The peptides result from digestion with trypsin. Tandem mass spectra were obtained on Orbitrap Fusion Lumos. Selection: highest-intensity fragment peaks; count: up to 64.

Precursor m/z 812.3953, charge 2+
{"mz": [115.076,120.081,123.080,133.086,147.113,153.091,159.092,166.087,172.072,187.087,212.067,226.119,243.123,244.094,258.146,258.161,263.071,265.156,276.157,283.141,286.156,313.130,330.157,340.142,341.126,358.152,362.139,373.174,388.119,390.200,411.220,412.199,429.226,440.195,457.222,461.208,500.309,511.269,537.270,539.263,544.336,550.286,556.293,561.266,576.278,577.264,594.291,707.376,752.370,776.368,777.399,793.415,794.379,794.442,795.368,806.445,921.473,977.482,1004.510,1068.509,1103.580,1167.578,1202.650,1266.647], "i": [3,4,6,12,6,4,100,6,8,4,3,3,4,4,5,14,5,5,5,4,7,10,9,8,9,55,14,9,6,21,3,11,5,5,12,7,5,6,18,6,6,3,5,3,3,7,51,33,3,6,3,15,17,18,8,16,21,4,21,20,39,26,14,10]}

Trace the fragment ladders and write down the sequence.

The precursor at m/z 812.3953, charge 2+, has a neutral mass of 1622.776 Da.

y ions: C-terminus first, starting mass water plus a proton (19.018):
y1 147.113: +128.095 = K
y2 276.157: +129.044 = E
y3 390.200: +114.043 = N
y4 537.270: +147.070 = F
y5 594.291: +57.021 = G
y6 707.376: +113.085 = L/I
y7 806.445: +99.069 = V
y8 921.473: +115.028 = D
y9 1068.509: +147.036 = M(+15.99)
y10 1167.578: +99.069 = V
y11 1266.647: +99.069 = V
Delta (MH+ - last y): 357.14 = an unread stretch

Starting from a proton (1.007), the b series reads from the N-terminus:
b2 172.072: +171.065 = perhaps G + N (order unknown)
b3 358.152: +186.080 = W
b4 457.222: +99.070 = V
b5 556.293: +99.071 = V

Putting the steps together: <171.065>WVVM[Oxidation]DVLGFNEK. This is not a full sequence. L is written for L/I.

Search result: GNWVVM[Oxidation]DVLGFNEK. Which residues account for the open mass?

GN weighs 171.064, for the gap of 171.065.
Its calculated mass is 1622.776 Da, and the precursor gives 1622.776.

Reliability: 99%
Peak assignments:
120.08	F immonium
147.11	y1
159.09	W immonium
172.07	b2
244.09	int. NE
258.15	y2-H2O
258.16	int. WV-CO
263.07	int. M[Oxidation]D
276.16	y2
286.16	int. WV
330.16	a3
340.14	b3-H2O
341.13	b3-NH3
358.15	b3
362.14	int. VM[Oxidation]D
373.17	y3-NH3
390.20	y3
429.23	a4
440.20	b4-NH3
457.22	b4
461.21	int. VVM[Oxidation]D
537.27	y4
539.26	b5-NH3
556.29	b5
576.28	y5-H2O
577.26	y5-NH3
594.29	y5
707.38	y6
806.45	y7
921.47	y8
1004.51	y9-CH4SO
1068.51	y9
1103.58	y10-CH4SO
1167.58	y10
1202.65	y11-CH4SO
1266.65	y11